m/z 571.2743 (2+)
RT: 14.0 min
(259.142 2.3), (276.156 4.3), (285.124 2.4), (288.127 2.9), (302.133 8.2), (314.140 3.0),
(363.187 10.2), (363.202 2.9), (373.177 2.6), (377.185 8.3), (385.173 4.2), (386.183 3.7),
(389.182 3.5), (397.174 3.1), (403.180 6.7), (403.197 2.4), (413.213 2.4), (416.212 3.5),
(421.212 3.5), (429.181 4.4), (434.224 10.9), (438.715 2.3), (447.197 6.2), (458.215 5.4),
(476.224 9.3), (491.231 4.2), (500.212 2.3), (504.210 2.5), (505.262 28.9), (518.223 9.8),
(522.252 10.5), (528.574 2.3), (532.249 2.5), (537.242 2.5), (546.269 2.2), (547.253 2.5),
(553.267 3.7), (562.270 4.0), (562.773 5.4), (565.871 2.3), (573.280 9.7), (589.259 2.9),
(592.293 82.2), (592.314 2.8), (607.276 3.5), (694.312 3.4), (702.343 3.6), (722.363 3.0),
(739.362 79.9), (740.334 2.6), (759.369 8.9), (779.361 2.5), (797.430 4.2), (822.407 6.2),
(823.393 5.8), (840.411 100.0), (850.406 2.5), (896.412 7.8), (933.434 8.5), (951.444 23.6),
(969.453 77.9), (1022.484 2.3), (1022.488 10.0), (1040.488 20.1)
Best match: TAETFSAASEK, 99%
Chemical formula: C48H76N12O20 | Calculated mass: 1140.5299 Da | Mass error: +3.6 ppm | Intensity explained: 74% | Bonds covered: 9 of 10 | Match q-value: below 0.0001 | Residues the ladder does not order: E10-K11
Fragment annotation:
276.156,y2
302.133,b3
363.187,y3
377.185,FSAA internal
385.173,b4-H2O
403.180,b4
416.212,y4-H2O
434.224,y4
476.224,y9-H2O^2
505.262,y5
562.270,precursor-H2O^2
562.773,precursor-H2O^2+i
592.293,y6
739.362,y7
779.361,b8
822.407,y8-H2O
840.411,y8
951.444,y9-H2O
969.453,y9
1022.484,y10-H2O
1040.488,y10

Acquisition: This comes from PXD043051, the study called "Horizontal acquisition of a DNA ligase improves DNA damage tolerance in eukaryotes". Species: Adineta vaga. Sample details: material: whole animal soluble protein extract. The enzyme used for digestion was trypsin. Data acquired on timsTOF Pro.